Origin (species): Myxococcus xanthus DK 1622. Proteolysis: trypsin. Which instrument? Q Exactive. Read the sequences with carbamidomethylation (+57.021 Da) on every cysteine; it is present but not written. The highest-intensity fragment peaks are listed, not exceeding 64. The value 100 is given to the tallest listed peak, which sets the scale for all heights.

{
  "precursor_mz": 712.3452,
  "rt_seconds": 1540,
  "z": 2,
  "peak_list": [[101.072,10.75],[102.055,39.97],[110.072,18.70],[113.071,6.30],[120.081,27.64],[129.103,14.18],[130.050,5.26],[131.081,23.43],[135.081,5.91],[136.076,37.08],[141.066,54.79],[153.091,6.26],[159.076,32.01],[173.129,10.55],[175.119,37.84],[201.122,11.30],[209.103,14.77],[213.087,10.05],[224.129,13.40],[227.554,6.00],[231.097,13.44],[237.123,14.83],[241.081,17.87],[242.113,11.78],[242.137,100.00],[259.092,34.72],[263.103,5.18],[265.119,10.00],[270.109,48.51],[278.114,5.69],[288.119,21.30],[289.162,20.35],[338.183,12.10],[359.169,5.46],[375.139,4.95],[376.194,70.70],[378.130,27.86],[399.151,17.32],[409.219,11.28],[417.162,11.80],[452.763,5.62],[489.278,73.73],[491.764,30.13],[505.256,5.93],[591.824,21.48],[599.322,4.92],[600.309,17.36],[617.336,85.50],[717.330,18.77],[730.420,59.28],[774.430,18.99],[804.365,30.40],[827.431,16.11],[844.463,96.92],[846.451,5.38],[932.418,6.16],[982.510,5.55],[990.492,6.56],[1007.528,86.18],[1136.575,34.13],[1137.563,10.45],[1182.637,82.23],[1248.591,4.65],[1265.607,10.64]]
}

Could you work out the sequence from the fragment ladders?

The 2+ precursor ion, m/z 712.3452, has neutral mass 1422.676 Da.

Starting from water plus a proton (19.018), the y series reads from the C-terminus:
y1 175.119: +156.101 = R
y2 289.162: +114.043 = N
y3 376.194: +87.032 = S
y4 489.278: +113.084 = L/I
y5 617.336: +128.058 = Q
y6 730.420: +113.084 = L/I
y7 844.463: +114.043 = N
y8 1007.528: +163.065 = Y
y9 1136.575: +129.047 = E
y10 1265.607: +129.032 = E
Step from the last y ion to MH+: 158.08 = possibly A + S, or G + T (order not shown)

Starting from a proton (1.007), the b series reads from the N-terminus:
b2 159.076: +158.069 = possibly A + S, or G + T (order not shown)
b3 288.119: +129.043 = E
b4 417.162: +129.043 = E

Combined: [158.069 Da]EEYNLQLSNR. These steps give only the mass of each gap. L = Leu or Ile.

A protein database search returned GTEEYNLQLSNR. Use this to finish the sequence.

158.069: GT, 158.069 by calculation
Peptide mass: 1422.674 Da (calculated).

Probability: 99%
Labelled peaks:
mz,ion
101.072,imm. Q
102.055,imm. E
131.081,a2
136.076,imm. Y
141.066,b2-18
159.076,b2
173.129,internal-LS-28
175.119,y1
201.122,internal-LS
213.087,internal-TE-18
231.097,internal-TE
241.081,internal-EE-18
259.092,internal-EE
270.109,b3-18
278.114,internal-YN
288.119,b3
289.162,y2
359.169,y3-17
376.194,y3
399.151,b4-18
417.162,b4
489.278,y4
599.322,y5-18
600.309,y5-17
617.336,y5
730.420,y6
827.431,y7-17
844.463,y7
990.492,y8-17
1007.528,y8
1136.575,y9
1248.591,y10-17
1265.607,y10